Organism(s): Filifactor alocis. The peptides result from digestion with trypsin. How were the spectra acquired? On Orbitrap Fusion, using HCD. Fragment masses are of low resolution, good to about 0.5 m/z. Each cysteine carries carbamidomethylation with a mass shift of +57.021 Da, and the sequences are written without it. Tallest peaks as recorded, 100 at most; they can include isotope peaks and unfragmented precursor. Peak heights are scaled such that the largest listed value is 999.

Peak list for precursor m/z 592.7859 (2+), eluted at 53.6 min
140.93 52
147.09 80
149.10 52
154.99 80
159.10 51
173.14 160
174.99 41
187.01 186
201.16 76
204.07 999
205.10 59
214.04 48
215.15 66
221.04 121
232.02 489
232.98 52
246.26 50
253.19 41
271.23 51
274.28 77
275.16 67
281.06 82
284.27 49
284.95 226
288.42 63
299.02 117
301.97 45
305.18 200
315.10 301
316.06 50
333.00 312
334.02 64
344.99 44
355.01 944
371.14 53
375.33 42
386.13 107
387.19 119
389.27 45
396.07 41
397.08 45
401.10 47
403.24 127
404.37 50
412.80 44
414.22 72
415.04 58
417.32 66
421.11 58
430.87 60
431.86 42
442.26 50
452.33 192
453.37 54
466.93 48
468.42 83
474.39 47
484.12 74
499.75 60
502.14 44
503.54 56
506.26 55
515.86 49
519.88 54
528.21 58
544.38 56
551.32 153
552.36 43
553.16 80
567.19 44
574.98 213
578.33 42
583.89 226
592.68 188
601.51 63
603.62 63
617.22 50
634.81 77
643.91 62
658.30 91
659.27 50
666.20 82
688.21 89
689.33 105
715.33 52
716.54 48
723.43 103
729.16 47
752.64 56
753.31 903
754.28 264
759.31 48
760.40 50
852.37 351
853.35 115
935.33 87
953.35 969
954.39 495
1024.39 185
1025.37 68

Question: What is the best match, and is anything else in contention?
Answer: CATVSDVFSAK (firm)

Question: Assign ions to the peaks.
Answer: y1 at 147.09 | a2 at 204.07 | b2-H2O at 214.04 | b2 at 232.02 | y3 at 305.18 | b3-H2O at 315.10 | b3 at 333.00 | b4-H2O at 414.22 | y4 at 452.33 | y4 M+1 at 453.37 | y9-H2O²⁺ at 468.42 | y5 at 551.32 | y5 M+1 at 552.36 | prec-H2O²⁺ at 583.89 | y6 at 666.20 | b7-H2O at 715.33 | y7 at 753.31 | y7 M+1 at 754.28 | y8 at 852.37 | y8 M+1 at 853.35 | y9-H2O at 935.33 | y9 at 953.35 | y9 M+1 at 954.39 | y10 at 1024.39 | y10 M+1 at 1025.37